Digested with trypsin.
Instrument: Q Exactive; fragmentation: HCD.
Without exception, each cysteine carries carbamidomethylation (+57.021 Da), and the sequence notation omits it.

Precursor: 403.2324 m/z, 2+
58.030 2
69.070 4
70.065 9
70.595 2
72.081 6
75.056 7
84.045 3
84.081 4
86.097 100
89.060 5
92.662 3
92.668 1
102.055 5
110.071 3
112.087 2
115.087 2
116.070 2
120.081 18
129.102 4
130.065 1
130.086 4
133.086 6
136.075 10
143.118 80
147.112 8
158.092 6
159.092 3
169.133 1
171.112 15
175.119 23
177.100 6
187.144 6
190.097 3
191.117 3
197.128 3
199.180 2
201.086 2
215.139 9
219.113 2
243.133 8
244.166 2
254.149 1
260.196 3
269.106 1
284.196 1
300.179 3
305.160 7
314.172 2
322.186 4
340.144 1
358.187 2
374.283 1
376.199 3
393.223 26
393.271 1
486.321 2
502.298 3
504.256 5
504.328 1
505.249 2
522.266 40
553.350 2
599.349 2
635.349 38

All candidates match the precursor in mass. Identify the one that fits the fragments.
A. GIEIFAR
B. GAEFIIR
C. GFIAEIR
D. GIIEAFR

D: GIIEAFR. Looking at matched b and y ions, we get 4 for A, 1 for B, 1 for C and 7 for D.

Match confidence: 0.98
Peak annotations:
- y1+, 175.119
- y2+, 322.186
- y3+, 393.223
- y4+, 522.266
- y5+, 635.349
- b2+, 171.112
- b3+, 284.196
- y1-NH3+, 158.092
- y2-NH3+, 305.160
- y3-NH3+, 376.199
- y4-H2O+, 504.256
- a2+, 143.118
- internal AF-CO, 191.117
- internal EA, 201.086
- internal IE-CO, 215.139
- internal AF, 219.113
- internal IE, 243.133
- internal IEA, 314.172
- imm. E-H2O, 84.045
- imm. L/I, 86.097
- imm. E, 102.055
- imm. R-NH3, 112.087
- imm. F, 120.081